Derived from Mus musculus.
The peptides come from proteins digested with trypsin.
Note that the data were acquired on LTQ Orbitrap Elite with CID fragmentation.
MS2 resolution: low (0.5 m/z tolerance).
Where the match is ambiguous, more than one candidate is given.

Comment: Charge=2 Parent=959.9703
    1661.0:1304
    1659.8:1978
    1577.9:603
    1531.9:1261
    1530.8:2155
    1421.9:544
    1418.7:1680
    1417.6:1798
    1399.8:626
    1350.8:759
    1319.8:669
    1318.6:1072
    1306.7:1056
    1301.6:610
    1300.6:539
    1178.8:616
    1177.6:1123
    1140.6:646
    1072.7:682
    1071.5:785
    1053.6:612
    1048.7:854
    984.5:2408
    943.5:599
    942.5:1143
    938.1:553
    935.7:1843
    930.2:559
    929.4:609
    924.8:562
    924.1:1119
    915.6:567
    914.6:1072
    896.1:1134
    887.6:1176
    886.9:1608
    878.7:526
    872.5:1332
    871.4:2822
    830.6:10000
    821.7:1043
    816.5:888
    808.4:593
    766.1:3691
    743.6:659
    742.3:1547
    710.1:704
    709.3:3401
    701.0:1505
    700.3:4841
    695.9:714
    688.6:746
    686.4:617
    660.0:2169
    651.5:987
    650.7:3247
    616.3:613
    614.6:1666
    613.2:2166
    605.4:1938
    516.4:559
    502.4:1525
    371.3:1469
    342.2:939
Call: (+57.02)-HFRDEELSC(+57.02)SVLELK (low); or H(+57.02)FRDEELSC(+57.02)SVLELK (very low)
The site of the modification is ambiguous.
Precursor neutral mass: 1917.926 Da
Identified fragments for the first candidate:
| m/z | ion |
|---|---|
| 342.2 | b(2) |
| 371.3 | y(3)-H2O |
| 502.4 | y(4) |
| 613.2 | b(4) |
| 616.3 | b(9)++ |
| 660.0 | b(10)++ |
| 688.6 | y(6) |
| 700.3 | b(11)-H2O++ |
| 709.3 | b(11)++ |
| 742.3 | b(5) |
| 766.1 | b(12)++ |
| 830.6 | b(13)++ |
| 871.4 | b(6) |
| 872.5 | b(6) 13C |
| 935.7 | y(8) |
| 984.5 | b(7) |
| 1048.7 | y(9) |
| 1053.6 | b(8)-H2O |
| 1071.5 | b(8) |
| 1177.6 | y(10) |
| 1178.8 | y(10) 13C |
| 1300.6 | b(10)-H2O |
| 1301.6 | b(10)-NH3 |
| 1306.7 | y(11) |
| 1318.6 | b(10) |
| 1319.8 | b(10) 13C |
| 1399.8 | b(11)-H2O |
| 1417.6 | b(11) |
| 1418.7 | b(11) 13C |
| 1421.9 | y(12) |
| 1530.8 | b(12) |
| 1531.9 | b(12) 13C |
| 1577.9 | y(13) |
| 1659.8 | b(13) |